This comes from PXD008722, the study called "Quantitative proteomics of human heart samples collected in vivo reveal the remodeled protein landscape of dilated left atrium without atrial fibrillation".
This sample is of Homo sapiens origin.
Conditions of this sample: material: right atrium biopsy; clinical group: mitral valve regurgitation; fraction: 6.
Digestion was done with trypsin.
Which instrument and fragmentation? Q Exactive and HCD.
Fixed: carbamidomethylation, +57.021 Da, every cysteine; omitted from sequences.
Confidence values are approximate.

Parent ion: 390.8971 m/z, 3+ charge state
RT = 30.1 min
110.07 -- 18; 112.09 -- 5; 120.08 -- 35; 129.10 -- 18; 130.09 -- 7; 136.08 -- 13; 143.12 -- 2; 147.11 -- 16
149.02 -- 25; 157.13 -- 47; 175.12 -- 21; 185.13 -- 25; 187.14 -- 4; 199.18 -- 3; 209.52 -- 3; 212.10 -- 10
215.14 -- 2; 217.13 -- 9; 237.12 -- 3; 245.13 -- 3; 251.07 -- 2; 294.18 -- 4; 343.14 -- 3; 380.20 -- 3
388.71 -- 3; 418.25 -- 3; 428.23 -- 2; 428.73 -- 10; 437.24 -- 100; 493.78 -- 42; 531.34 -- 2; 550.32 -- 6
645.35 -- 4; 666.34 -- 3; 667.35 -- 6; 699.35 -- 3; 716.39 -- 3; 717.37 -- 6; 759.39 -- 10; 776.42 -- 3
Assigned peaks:
112.09 imm. R-NH3
157.13 a2
175.12 y1
185.13 b2
212.10 int(PN)
343.14 int(PNM)
380.20 y6-NH3++
388.71 y6++
418.25 y3
428.23 y7-H2O++
428.73 y7-NH3++
437.24 y7++
493.78 y8++
531.34 y4
550.32 y9++
645.35 y5-NH3
699.35 int(PNMISR)
759.39 y6-NH3
776.42 y6
Peptide: ALLPNMISRR [almost certain]
Mods: none | Formula: C50H91N17O13S | Precursor error: -0.7 ppm | Matched intensity: 62% | Cleavages seen: 7 of 9 | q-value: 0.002 | From protein: Dehydrogenase/reductase SDR family member 7C (DHRS7C, A6NNS2) | Stretches of unproven order: N5-M6, S8-R9